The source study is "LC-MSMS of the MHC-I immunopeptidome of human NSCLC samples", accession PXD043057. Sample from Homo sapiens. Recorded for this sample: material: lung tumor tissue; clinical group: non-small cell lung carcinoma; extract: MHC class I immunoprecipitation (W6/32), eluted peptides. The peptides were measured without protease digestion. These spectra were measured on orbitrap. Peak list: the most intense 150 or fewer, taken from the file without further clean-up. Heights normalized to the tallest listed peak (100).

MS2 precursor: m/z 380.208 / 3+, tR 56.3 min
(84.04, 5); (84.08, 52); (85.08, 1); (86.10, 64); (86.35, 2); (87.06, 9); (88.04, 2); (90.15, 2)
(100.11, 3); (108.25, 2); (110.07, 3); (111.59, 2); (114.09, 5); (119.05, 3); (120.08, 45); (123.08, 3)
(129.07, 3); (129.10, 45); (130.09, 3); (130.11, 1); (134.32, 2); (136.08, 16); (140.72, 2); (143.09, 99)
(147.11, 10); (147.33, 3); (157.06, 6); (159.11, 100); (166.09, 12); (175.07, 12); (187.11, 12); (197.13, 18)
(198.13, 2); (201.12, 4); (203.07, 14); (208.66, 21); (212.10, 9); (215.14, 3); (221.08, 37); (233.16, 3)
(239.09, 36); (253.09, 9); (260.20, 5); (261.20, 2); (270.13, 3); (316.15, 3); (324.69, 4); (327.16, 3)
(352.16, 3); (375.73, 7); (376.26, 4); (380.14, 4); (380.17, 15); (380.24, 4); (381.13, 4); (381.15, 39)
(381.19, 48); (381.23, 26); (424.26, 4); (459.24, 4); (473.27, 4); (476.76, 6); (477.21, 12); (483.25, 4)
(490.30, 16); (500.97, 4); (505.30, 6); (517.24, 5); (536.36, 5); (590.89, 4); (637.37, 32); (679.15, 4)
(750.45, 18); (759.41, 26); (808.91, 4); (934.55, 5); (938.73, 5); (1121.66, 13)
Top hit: SVSDLFNTKK (prob. 0.99)
Modifications: none | Formula: C50H83N13O17 | Calculated monoisotopic mass: 1137.6030 Da | Explained intensity: 42% | Taxon: Homo sapiens | Residues whose order the peaks leave open: S1-V2, S3-D4, T8-K9
Labelled peaks:
mz,ion
147.11,y1+
376.26,y3+
490.30,y4+
637.37,y5+
750.45,y6+
375.73,y6++
476.76,y8++
187.11,b2+
129.10,y1-H2O+
130.09,y1-NH3+
473.27,y4-NH3+
159.11,a2+
316.15,internal-SDL
84.08,imm. K-NH3
86.10,imm. L/I
87.06,imm. N
88.04,imm. D
120.08,imm. F
85.08,imm. K-NH3 isotope
130.11,y1-H2O+ isotope